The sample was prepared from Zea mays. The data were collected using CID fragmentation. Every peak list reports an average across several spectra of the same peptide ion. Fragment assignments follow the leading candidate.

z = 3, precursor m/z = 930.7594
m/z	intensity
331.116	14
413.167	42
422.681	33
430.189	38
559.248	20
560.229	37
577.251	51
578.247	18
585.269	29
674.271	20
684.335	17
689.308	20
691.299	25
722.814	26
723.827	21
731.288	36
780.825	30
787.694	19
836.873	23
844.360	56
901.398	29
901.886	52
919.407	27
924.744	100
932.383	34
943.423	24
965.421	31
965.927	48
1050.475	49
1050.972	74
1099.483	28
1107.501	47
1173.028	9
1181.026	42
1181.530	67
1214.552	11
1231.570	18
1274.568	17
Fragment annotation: y5 (585.269), y6 +V (684.335), y7 +C[Carbamidomethyl] (844.360), y7²⁺ (422.681), y8 +V (943.423), y13²⁺ (722.814), y15²⁺ +ID (836.873), y16²⁺ +E (901.398), y17²⁺ +Q (965.421), y19²⁺ +GL (1050.475), y20²⁺ +N (1107.501), y21²⁺ +F (1181.026), b3 +QDS (331.116), b4 +V (430.189), b5 +F (577.251), b6 +N (691.299), b11 (1231.570), b4-NH3 (413.167), b5-H2O (559.248), b5-NH3 (560.229), b6-NH3 (674.271), b7-NH3 (731.288), b11-NH3 (1214.552), precursor-H2O³⁺ (924.744), b5 M+1 (578.247), y16²⁺ M+1 (901.886), y17²⁺ M+1 (965.927), y19²⁺ M+1 (1050.972), y21²⁺ M+1 (1181.530)
Candidate sequences:
1. QDSVFNGLQEIDGDSELVC[Carbamidomethyl]VHDSAR, secure, 99%
Molecular formula: C115H180N34O45S
Monoisotopic mass: 2789.2563 Da
Residues the ladder does not order: Q1-S3, G7-L8, G13-L17, H21-R25